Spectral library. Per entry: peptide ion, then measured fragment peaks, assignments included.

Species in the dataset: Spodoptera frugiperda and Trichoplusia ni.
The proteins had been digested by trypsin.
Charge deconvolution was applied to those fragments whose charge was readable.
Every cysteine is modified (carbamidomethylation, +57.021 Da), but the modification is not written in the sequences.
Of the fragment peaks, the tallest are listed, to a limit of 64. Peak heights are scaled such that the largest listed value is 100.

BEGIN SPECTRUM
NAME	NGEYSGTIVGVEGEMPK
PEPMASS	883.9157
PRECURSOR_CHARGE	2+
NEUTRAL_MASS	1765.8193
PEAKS
[120.081 64]
[129.103 16] y1-H2O
[136.076 40] immonium Y
[144.077 10] a2
[147.113 18] y1
[155.045 11] b2-NH3
[172.072 68] b2
[175.119 40]
[187.072 10]
[188.103 8]
[198.087 16]
[199.072 13]
[203.103 16]
[213.087 27]
[216.098 75]
[217.133 9]
[226.155 12] y2-H2O
[231.064 11]
[231.098 87]
[242.077 13]
[244.166 58] y2
[283.105 12] b3-H2O
[284.087 25] b3-NH3
[287.066 21]
[290.145 21]
[292.129 12]
[301.114 100] b3
[308.108 11]
[312.155 26]
[327.130 22]
[330.165 62]
[345.139 29]
[375.206 25] y3
[378.129 20]
[391.203 9]
[402.244 13]
[429.159 12]
[444.141 8]
[455.174 13]
[493.232 12]
[502.228 13]
[526.209 13]
[561.270 29] y5
[645.303 26]
[690.311 19] y6
[691.358 10]
[717.392 9]
[732.334 16]
[786.317 13]
[846.407 67] y8
[945.471 45] y9
[1019.529 44]
[1058.558 16] y10
[1112.584 13]
[1121.584 19]
[1147.468 8]
[1159.608 8] y11
[1216.625 18] y12
[1235.590 15]
[1260.490 44]
[1275.522 9]
[1303.660 26] y13
[1324.491 30]
[1466.718 16] y14
END SPECTRUM
Estimated confidence: 0.99

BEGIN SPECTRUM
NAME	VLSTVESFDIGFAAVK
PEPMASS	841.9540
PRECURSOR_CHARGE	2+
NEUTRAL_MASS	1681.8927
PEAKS
[110.072 13]
[120.081 27] immonium F
[129.102 15] y1-H2O
[130.086 10] y1-NH3
[136.076 9]
[147.113 22] y1
[171.077 11]
[173.092 16]
[173.128 14]
[175.119 42]
[181.061 9]
[183.076 9]
[185.165 71] a2
[186.087 16]
[201.087 17]
[201.123 21]
[213.160 51] b2
[227.102 7]
[229.118 11]
[233.132 8]
[242.149 8] internal AAV
[246.181 10] y2
[262.086 23]
[266.151 8]
[270.145 25]
[282.181 14] b3-H2O
[284.161 9]
[300.192 9] b3
[317.218 11] y3
[323.134 10]
[333.122 13]
[347.167 23]
[361.196 16]
[365.190 8]
[368.156 12]
[369.138 8]
[383.229 22] b4-H2O
[388.255 21] y4
[417.200 7] internal STVE
[451.193 12]
[460.266 8]
[502.244 9]
[515.189 46]
[519.255 8]
[535.327 8] y5
[556.261 22]
[592.345 33] y6
[615.335 18]
[620.295 25]
[624.291 25]
[705.430 24] y7
[733.381 28]
[737.374 43]
[820.457 12] y8
[848.406 28]
[852.403 45]
[967.529 12] y9
[1021.455 19]
[1038.482 100]
[1054.557 25] y10
[1151.566 53]
[1183.599 31] y11
[1234.607 19]
[1470.739 10] y14
END SPECTRUM
Estimated confidence: 0.99

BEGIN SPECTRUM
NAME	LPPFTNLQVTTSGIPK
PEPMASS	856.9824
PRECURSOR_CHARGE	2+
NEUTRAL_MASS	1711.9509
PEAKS
[110.072 8]
[117.103 10]
[120.081 26] immonium F
[126.055 8]
[129.102 32] y1-H2O
[130.087 9] y1-NH3
[136.076 11]
[147.113 26] y1
[155.081 4]
[157.134 5]
[173.092 8]
[174.055 4]
[175.120 9]
[183.149 52] a2
[185.129 5]
[185.165 4]
[200.140 5] internal NL-CO
[201.087 15]
[201.123 5] internal VT
[211.110 5]
[211.144 28] b2
[213.160 3]
[215.139 5]
[216.098 3] internal TN
[217.134 9] internal PF-CO
[226.155 19] y2-H2O
[228.134 23] internal NL
[229.118 4]
[233.165 4]
[234.145 3]
[244.166 100] y2
[245.130 7] internal PF
[261.160 5]
[272.125 4]
[288.133 3]
[299.171 10]
[308.197 5] b3
[342.181 6] internal PPF
[425.214 4]
[443.229 5] internal PPFT
[460.222 4] internal PFTN
[462.258 4]
[557.274 4] internal PPFTN
[573.306 6] internal PFTNL
[635.298 4]
[670.358 7] b6
[701.361 6] internal PFTNLQ
[703.397 9] y7
[783.419 4]
[798.415 8]
[897.492 7]
[930.531 5] y9
[998.524 4]
[1019.520 4]
[1043.620 4] y10
[1081.567 6]
[1243.631 11]
[1258.703 4] y12
[1259.684 5]
[1328.724 7] a13
[1338.677 3]
[1356.711 14] b13
[1502.821 30] y14
[1599.874 47] y15
END SPECTRUM
Estimated confidence: 0.99